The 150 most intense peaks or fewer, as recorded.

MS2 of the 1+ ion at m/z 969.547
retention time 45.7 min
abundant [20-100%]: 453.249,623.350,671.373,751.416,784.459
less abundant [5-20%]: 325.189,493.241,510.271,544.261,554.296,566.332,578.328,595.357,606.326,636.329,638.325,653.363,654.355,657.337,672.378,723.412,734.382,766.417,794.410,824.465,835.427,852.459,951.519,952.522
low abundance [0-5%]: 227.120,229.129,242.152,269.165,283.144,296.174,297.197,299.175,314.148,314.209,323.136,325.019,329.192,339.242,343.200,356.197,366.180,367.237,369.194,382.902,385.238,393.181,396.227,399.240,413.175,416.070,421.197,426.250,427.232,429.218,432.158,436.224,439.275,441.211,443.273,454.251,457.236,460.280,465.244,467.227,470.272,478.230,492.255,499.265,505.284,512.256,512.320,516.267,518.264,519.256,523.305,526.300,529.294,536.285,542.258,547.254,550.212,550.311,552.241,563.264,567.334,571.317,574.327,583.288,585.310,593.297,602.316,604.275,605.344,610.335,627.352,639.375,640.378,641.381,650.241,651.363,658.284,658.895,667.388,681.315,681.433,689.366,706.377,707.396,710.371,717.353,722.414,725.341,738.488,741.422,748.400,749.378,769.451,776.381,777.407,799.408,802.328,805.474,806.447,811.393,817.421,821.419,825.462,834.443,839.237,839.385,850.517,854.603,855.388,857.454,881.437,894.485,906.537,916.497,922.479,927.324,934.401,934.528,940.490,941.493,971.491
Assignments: 460.280 = y4, 574.327 = y5, 671.373 = y6, 784.459 = y7, 299.175 = b3, 396.227 = b4, 510.271 = b5, 623.350 = b6, 751.416 = b7, 852.459 = b8, 653.363 = y6-18, 654.355 = y6-17, 894.485 = y8-18, 492.255 = b5-18, 493.241 = b5-17, 605.344 = b6-18, 606.326 = b6-17, 734.382 = b7-17, 834.443 = b8-18, 835.427 = b8-17, 595.357 = a6, 723.412 = a7, 824.465 = a8, 951.519 = precursor-18, 242.152 = internal QL, 325.189 = internal LPN, 343.200 = internal LQT, 356.197 = internal NLQ, 453.249 = internal QLPN, 554.296 = internal PNLQT, 454.251 = internal QLPN+i, 672.378 = y6+i, 825.462 = a8+i, 952.522 = precursor-18+i
Possible sequences:
* GQLPNLQTV | high
Molecular formula: C42H72N12O14
Monoisotopic mass: 968.5291 Da
Intensity explained: 60%

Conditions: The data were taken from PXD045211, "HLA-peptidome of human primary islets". This one is from Homo sapiens. The sample: material: pancreatic islets; clinical group: non-diabetic donor; treatment: none (untreated); extract: HLA class I-bound peptides (W6/32 immunoprecipitation). No protease step here; the peptides were measured undigested. Recorded on timsTOF SCP.